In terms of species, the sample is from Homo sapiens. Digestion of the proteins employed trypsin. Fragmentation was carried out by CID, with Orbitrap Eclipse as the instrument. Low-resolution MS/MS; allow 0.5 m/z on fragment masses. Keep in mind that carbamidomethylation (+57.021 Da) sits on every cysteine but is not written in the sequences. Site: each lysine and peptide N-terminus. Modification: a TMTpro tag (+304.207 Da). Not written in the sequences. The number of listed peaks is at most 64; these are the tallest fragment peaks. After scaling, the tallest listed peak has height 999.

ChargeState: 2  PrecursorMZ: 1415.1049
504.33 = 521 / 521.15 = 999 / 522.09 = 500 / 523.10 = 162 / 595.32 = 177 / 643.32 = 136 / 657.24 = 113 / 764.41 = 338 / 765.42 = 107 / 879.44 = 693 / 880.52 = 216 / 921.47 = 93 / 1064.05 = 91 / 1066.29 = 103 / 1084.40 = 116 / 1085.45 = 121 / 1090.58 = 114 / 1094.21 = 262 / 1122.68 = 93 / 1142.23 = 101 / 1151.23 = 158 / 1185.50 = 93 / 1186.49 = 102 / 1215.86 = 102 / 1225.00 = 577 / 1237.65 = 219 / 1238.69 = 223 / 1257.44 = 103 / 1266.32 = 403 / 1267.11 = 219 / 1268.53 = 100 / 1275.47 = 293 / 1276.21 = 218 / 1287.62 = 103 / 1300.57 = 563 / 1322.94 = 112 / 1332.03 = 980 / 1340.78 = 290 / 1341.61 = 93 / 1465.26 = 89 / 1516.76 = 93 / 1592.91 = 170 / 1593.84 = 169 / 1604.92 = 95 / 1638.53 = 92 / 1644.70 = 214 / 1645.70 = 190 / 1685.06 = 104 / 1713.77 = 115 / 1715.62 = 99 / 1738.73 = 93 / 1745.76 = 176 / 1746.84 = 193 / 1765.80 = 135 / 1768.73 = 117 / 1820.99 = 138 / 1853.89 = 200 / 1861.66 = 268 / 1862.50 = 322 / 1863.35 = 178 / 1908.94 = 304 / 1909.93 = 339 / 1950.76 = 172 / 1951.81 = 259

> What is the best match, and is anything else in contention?
AQPYDPNFYDETYDYGGFTMM
Probability correct: 99%

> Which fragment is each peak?
643.32 (y6) | 921.47 (y8) | 1084.40 (y9) | 1185.50 (y10) | 1950.76 (y16) | 504.33 (b2) | 764.41 (b4) | 879.44 (b5) | 1090.58 (b7) | 1237.65 (b8) | 1644.70 (b11) | 1745.76 (b12) | 1908.94 (b13) | 765.42 (b4 iso1) | 880.52 (b5 iso1) | 1645.70 (b11 iso1) | 1746.84 (b12 iso1) | 1909.93 (b13 iso1)

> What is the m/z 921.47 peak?
The peak at m/z 921.47 is assigned to y8, which represents the last 8 residues (DYGGFTMM), charge 1+.

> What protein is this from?
Heterogeneous nuclear ribonucleoprotein K (HNRNPK, P61978), residues 222 to 242.